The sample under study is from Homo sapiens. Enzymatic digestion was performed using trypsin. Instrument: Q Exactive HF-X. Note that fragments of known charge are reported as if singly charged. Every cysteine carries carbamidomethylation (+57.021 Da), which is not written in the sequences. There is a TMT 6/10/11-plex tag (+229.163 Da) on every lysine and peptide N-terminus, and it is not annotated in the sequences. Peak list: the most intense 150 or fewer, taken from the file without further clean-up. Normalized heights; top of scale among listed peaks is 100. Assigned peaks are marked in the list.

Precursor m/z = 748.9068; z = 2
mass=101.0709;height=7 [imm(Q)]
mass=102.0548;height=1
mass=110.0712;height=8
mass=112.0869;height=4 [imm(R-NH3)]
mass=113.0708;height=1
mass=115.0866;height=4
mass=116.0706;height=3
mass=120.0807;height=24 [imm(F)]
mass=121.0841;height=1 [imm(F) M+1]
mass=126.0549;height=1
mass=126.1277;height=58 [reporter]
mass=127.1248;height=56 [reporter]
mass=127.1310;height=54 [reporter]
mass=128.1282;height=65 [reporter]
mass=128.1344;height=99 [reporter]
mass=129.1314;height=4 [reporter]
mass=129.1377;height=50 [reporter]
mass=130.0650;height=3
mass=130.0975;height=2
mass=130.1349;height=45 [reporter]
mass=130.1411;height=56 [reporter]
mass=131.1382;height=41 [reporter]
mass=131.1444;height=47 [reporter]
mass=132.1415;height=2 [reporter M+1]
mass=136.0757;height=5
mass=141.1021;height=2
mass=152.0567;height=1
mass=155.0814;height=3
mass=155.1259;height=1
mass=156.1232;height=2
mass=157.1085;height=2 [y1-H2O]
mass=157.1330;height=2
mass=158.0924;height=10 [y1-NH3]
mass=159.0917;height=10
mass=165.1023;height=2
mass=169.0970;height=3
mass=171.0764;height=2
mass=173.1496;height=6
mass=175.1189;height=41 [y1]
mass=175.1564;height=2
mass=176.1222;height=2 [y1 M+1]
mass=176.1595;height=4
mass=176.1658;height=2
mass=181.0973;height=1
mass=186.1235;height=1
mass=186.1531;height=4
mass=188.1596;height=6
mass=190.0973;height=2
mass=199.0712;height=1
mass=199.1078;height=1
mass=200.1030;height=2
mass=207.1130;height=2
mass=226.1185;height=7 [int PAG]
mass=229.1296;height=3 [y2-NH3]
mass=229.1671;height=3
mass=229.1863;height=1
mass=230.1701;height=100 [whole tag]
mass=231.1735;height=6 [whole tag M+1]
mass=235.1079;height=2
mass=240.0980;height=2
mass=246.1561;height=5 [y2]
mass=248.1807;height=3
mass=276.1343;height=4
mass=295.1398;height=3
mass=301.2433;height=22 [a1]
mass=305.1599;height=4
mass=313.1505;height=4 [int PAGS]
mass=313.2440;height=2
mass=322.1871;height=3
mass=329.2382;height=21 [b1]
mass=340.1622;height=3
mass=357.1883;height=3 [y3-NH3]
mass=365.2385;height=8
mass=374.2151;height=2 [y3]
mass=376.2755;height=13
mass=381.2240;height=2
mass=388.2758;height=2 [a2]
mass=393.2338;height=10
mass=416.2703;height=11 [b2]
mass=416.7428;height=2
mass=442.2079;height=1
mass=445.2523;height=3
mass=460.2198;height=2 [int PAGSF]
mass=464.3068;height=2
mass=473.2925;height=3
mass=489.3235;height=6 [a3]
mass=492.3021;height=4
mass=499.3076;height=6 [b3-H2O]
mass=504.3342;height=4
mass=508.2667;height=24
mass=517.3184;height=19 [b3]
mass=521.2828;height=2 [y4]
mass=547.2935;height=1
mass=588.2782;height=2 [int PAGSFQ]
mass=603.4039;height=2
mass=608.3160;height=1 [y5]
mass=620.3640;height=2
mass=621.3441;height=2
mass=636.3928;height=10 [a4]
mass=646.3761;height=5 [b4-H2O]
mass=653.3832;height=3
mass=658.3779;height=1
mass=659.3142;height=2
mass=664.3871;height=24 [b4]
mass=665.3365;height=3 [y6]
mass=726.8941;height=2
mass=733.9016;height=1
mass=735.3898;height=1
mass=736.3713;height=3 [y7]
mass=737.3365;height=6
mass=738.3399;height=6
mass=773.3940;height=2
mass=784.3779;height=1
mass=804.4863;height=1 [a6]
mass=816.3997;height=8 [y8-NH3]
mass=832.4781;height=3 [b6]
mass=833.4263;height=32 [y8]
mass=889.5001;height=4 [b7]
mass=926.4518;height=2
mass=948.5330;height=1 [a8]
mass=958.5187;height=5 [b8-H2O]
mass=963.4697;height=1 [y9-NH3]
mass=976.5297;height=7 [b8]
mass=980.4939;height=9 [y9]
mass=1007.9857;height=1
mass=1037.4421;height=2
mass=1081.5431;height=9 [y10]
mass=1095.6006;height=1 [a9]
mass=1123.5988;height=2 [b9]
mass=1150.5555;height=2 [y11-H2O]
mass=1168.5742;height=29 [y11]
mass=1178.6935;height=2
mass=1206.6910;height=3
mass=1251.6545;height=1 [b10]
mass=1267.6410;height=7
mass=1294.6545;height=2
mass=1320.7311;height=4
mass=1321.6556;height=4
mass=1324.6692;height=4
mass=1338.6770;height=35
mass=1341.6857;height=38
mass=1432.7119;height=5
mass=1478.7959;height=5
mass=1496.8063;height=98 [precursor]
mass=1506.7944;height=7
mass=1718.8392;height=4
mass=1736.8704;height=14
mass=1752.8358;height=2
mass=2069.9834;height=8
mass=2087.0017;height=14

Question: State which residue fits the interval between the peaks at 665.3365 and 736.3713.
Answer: Gap: 71.0348 | Match: alanine (A) | Residue mass: 71.0371

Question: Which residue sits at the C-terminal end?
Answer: Arginine [R].

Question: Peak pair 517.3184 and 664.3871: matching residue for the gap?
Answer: The gap comes to 147.0687. The residue that fits is phenylalanine (F), residue mass 147.0684.

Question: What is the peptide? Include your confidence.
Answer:
* VSTFPAGSFQAR | 0.99

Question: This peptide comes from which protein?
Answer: Nectin-4 (NECTIN4, Q96NY8), residues 129 to 140.